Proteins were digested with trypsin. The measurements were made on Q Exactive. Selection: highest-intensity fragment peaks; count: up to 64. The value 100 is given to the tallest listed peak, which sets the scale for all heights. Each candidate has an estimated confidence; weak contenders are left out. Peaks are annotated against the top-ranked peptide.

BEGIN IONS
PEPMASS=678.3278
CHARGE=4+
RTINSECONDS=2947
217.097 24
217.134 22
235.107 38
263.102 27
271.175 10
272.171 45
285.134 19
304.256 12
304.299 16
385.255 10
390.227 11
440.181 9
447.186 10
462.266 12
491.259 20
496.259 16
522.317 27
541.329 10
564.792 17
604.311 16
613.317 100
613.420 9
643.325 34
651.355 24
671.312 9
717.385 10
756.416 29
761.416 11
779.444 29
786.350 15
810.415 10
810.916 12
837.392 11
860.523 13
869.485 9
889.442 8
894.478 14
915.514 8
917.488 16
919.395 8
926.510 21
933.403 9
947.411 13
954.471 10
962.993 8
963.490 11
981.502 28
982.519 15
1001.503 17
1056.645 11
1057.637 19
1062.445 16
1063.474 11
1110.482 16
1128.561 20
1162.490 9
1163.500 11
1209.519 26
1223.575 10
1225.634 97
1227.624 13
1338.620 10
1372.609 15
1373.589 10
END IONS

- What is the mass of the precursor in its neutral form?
  2709.282 Da, calculated as (m/z − 1.00728) × 4.

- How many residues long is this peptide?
  Number of residues: 22.

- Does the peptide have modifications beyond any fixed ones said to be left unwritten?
  The answer is no.

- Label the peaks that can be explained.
  a2 (235.107); b2 (263.102); y2 (272.171); int(HF) (285.134); y3 (385.255); y6^2+ (390.227); int(FEY) (440.181); int(PFSD) (447.186); y8^2+ (491.259); y4 (522.317); y9^2+ (564.792); y10-18^2+ (604.311); y10^2+ (613.317); y5 (651.355); y6 (779.444); b7 (786.350); y14^2+ (889.442); y7 (894.478); b8 (933.403); y15-17^2+ (954.471); y15^2+ (962.993); y8-18 (963.490); y8 (981.502); y9 (1128.561); b10 (1209.519); y10 (1225.634); b11 (1372.609)

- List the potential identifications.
  FDGDLTHFFEYIPFSDKEHLPR
Conf.: firm, 99%